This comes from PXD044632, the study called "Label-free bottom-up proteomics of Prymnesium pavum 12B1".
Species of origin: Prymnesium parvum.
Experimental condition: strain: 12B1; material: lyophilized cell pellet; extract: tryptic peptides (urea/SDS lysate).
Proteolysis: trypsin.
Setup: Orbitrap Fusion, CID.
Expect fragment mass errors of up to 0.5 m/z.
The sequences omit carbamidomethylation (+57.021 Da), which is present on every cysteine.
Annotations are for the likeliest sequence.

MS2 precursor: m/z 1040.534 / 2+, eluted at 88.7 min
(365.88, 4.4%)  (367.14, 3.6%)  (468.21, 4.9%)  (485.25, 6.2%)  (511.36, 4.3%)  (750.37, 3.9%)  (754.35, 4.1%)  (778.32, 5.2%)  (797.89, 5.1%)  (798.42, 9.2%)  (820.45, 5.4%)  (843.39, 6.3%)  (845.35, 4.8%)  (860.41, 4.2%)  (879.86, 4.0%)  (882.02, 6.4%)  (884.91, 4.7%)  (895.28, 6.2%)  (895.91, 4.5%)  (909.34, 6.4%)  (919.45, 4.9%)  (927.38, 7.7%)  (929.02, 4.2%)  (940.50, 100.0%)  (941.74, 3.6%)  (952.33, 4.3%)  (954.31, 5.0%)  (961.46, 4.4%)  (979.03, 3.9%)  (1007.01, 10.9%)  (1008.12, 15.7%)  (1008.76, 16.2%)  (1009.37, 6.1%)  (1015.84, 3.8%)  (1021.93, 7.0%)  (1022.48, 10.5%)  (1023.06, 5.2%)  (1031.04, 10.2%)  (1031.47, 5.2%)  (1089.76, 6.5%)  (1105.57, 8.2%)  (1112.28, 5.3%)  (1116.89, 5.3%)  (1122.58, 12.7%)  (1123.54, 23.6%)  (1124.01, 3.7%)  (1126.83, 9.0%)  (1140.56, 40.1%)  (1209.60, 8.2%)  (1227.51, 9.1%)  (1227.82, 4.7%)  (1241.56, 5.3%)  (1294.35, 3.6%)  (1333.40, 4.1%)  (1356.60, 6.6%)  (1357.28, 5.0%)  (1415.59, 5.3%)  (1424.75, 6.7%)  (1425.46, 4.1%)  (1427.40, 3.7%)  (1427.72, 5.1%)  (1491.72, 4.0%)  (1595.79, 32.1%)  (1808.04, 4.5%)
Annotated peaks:
ion	m/z
y8	843.39
y9	940.50
y11	1227.51
y12	1356.60
y13	1427.72
y15	1595.79
y15++	798.42
b5	485.25
b11	1140.56
b5-NH3	468.21
b11-H2O	1122.58
b11-NH3	1123.54
y11-H2O or a12	1209.60
precursor-H2O++	1031.04
Best match: VTGNLPAAETWPPSENVGLK (very likely)
Formula: C93H146N24O30; Calculated mass: 2079.0637 Da; Share of listed intensity explained: 49%; Organism: Prymnesium parvum